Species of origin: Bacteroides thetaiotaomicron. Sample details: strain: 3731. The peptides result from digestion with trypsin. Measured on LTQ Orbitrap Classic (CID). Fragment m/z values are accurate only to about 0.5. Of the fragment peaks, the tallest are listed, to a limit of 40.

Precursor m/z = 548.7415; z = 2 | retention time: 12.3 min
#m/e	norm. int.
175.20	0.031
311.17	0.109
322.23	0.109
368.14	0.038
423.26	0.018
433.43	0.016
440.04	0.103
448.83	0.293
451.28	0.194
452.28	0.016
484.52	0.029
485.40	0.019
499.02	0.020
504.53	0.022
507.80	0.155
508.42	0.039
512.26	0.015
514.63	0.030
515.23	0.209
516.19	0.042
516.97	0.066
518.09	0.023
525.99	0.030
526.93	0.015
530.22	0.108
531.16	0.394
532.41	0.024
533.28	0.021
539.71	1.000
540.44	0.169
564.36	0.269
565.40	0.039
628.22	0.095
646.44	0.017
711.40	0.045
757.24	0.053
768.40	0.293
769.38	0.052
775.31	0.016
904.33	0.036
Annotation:
m/z 175.20: y1 +R
m/z 322.23: y2 +M(+15.99)
m/z 451.28: y3 +E
m/z 564.36: y4 +L
m/z 711.40: y5 +M(+15.99)
m/z 768.40: y6 +G
m/z 448.83: y7 2+ +Q
m/z 484.52: y8 2+ +A
m/z 533.28: b5
m/z 646.44: b6 +L
m/z 775.31: b7 +E
m/z 440.04: y7-H2O 2+
m/z 311.17: b3-H2O
m/z 368.14: b4-H2O
m/z 515.23: b5-H2O
m/z 628.22: b6-H2O
m/z 757.24: b7-H2O
m/z 904.33: b8-H2O
m/z 539.71: prec-H2O 2+
m/z 452.28: y3 isotope
m/z 565.40: y4 isotope
m/z 769.38: y6 isotope
Candidate: EAQGM(+15.99)LEM(+15.99)R, high, 99%
Formula: C42H73N13O17S2
Theoretical neutral mass: 1095.4689 Da
Mass error: -0.4 ppm
Matched intensity: 72%
Cleavages seen: 8 of 8
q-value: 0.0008
Neutral mass: 1095.468 Da
Residues whose order the peaks leave open: none